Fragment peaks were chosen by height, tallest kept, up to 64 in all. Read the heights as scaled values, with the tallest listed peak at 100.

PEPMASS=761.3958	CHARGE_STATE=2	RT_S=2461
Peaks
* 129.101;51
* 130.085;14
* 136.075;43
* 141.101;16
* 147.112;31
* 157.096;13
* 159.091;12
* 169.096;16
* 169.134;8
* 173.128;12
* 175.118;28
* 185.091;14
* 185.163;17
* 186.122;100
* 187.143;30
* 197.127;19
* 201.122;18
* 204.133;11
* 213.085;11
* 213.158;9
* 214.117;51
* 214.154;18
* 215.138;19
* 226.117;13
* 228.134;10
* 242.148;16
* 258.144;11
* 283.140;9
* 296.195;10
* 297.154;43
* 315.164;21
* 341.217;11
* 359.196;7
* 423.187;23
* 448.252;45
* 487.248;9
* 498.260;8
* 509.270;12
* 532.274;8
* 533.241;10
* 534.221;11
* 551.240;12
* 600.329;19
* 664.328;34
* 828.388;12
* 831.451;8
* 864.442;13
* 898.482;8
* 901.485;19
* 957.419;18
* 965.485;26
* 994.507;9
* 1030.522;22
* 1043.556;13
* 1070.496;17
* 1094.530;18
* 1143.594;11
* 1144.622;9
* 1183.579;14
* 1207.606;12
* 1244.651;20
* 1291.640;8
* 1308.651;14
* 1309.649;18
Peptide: NVTLETTVLQM(ox)EK
Probability: 99%
Modifications: oxidation on M11; Formula: C64H112N16O24S; Monoisotopic mass: 1520.7756 Da; Bonds covered: 9 of 12; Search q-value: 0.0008; Measured neutral mass: 1520.777 Da; Residues the ladder does not order: N1-V2, T7-V8, M11-E12
Fragment annotation:
186.122	a2
129.101	y1-H2O
214.117	b2
297.154	b3-H2O
664.328	y5
147.112	y1
965.485	y8
423.187	y3
315.164	b3
901.485	y8-CH4SO
600.329	y5-CH4SO
1309.649	y11 iso1
1094.530	y9
1308.651	y11
130.085	y1-NH3
864.442	y7
551.240	y4
1207.606	y10
534.221	y4-NH3
258.144	y2-H2O
341.217	int(VLQ)
533.241	y4-H2O
487.248	y4-CH4SO
1291.640	y11-NH3

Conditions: Experimental condition: organism: Meandrina meandrites; material: coral nubbin (tissue with skeleton). Proteins were proteolysed with trypsin. Measured on Orbitrap Fusion Lumos.